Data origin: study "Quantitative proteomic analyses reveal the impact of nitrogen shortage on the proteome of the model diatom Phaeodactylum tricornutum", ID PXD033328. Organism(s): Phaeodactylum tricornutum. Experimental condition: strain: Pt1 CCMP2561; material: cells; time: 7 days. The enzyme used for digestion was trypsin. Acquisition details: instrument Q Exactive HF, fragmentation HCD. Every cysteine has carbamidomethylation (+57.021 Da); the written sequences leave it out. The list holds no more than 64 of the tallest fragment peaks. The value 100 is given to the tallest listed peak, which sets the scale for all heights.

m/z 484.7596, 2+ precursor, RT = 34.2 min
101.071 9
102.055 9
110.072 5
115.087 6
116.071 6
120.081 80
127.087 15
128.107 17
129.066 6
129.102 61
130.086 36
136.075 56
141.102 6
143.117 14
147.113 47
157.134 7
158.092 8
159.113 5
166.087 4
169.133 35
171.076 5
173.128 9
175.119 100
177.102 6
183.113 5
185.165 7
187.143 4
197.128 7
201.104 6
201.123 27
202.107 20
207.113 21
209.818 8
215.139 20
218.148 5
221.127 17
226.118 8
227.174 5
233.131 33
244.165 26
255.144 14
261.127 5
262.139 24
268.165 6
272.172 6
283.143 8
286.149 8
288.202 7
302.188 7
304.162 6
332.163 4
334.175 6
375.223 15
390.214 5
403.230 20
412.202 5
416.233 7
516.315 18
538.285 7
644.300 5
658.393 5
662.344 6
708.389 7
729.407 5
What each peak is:
147.113,y1 +K
262.139,y2 +D
375.223,y3 +I
538.285,y4 +Y
708.389,y6 +AV
261.127,b2 +M(ox)I
332.163,b3 +A
129.102,y1-H2O
130.086,y1-NH3
197.128,b2-CH4SO
268.165,b3-CH4SO
233.131,a2
334.175,internal AVY
136.075,Imm-Y
Peptide call: M(ox)IAVYIDK
Probability correct: 99%
Theoretical neutral mass: 967.5049 Da
Error: -0.2 ppm
Bonds covered: 6 of 7
Source protein: AAA+ ATPase domain-containing protein (PHATRDRAFT_44478, B7FU93)
Residues: 470-477
Organism: Phaeodactylum tricornutum
Observed mass: 967.505 Da
Order taken from the database: M1-I2